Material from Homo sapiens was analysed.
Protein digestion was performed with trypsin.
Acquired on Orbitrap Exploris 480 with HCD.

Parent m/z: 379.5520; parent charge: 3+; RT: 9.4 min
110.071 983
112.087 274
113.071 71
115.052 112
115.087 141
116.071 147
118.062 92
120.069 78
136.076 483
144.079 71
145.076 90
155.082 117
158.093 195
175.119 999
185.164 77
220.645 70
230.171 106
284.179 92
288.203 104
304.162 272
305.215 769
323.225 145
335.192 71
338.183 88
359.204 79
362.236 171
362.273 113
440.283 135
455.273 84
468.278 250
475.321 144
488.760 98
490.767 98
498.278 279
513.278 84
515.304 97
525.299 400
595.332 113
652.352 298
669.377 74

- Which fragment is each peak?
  {"y1": 175.12, "y4": 515.30, "y6": 669.38, "y6²⁺": 335.19, "b1": 468.28, "b2": 525.30, "y1-NH3": 158.09, "y4-NH3": 498.28, "y5-NH3": 595.33, "y6-NH3": 652.35, "a1": 440.28, "internal GP": 155.08, "immonium R-NH3": 112.09, "immonium Y": 136.08, "intact tag": 305.22}

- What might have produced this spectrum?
  (+304.21)-YGPPSRR
Posterior probability: 98%
Competing matches: none close